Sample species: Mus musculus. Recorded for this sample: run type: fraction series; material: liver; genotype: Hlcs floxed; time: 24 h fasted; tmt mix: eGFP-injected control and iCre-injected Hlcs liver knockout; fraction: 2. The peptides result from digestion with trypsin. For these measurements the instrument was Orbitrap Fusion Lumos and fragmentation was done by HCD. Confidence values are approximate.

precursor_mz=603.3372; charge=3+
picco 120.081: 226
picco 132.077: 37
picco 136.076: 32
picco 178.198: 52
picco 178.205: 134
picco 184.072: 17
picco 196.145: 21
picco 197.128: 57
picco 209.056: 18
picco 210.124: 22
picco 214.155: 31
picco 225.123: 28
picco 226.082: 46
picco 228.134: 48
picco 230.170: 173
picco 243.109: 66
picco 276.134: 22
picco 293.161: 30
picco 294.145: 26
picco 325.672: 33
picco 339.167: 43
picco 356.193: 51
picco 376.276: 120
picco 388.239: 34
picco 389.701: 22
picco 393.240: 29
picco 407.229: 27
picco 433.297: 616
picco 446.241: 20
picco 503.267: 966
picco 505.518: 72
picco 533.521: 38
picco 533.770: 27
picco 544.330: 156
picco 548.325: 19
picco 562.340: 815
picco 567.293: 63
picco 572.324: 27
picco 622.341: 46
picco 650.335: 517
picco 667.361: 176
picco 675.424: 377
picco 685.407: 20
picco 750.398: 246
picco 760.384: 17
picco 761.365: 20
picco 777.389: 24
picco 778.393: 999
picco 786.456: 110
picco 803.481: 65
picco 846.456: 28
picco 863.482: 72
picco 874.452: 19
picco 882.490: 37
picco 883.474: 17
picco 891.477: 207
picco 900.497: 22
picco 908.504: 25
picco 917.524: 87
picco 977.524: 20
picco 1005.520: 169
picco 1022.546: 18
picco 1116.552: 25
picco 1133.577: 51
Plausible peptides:
- [TMT6plex]-GTDFQLNQLEGK[TMT6plex] (confidence 99%)
PTMs: a TMT 6/10/11-plex tag on the N-terminus and a TMT 6/10/11-plex tag on K12 | Intensity explained: 83% | Bond coverage: 10 of 11 | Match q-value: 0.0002 | Order not shown by the fragments: G1-T2
Ions assigned:
picco 120.081: 226 [imm F]
picco 132.077: 37 [unassigned]
picco 136.076: 32 [unassigned]
picco 178.198: 52 [unassigned]
picco 178.205: 134 [unassigned]
picco 184.072: 17 [unassigned]
picco 196.145: 21 [unassigned]
picco 197.128: 57 [unassigned]
picco 209.056: 18 [unassigned]
picco 210.124: 22 [unassigned]
picco 214.155: 31 [unassigned]
picco 225.123: 28 [unassigned]
picco 226.082: 46 [unassigned]
picco 228.134: 48 [internal LN]
picco 230.170: 173 [whole tag]
picco 243.109: 66 [internal NQ]
picco 276.134: 22 [internal FQ]
picco 293.161: 30 [unassigned]
picco 294.145: 26 [unassigned]
picco 325.672: 33 [unassigned]
picco 339.167: 43 [unassigned]
picco 356.193: 51 [internal QLN]
picco 376.276: 120 [y1+]
picco 388.239: 34 [b2+]
picco 389.701: 22 [unassigned]
picco 393.240: 29 [y5-H2O++]
picco 407.229: 27 [unassigned]
picco 433.297: 616 [y2+]
picco 446.241: 20 [unassigned]
picco 503.267: 966 [b3+]
picco 505.518: 72 [unassigned]
picco 533.521: 38 [unassigned]
picco 533.770: 27 [unassigned]
picco 544.330: 156 [y3-H2O+]
picco 548.325: 19 [unassigned]
picco 562.340: 815 [y3+]
picco 567.293: 63 [unassigned]
picco 572.324: 27 [unassigned]
picco 622.341: 46 [a4+]
picco 650.335: 517 [b4+]
picco 667.361: 176 [unassigned]
picco 675.424: 377 [y4+]
picco 685.407: 20 [unassigned]
picco 750.398: 246 [a5+]
picco 760.384: 17 [b5-H2O+]
picco 761.365: 20 [b5-NH3+]
picco 777.389: 24 [unassigned]
picco 778.393: 999 [b5+]
picco 786.456: 110 [y5-NH3+]
picco 803.481: 65 [y5+]
picco 846.456: 28 [unassigned]
picco 863.482: 72 [a6+]
picco 874.452: 19 [b6-NH3+]
picco 882.490: 37 [unassigned]
picco 883.474: 17 [unassigned]
picco 891.477: 207 [b6+]
picco 900.497: 22 [y6-NH3+]
picco 908.504: 25 [unassigned]
picco 917.524: 87 [y6+]
picco 977.524: 20 [a7+]
picco 1005.520: 169 [b7+]
picco 1022.546: 18 [unassigned]
picco 1116.552: 25 [b8-NH3+]
picco 1133.577: 51 [b8+]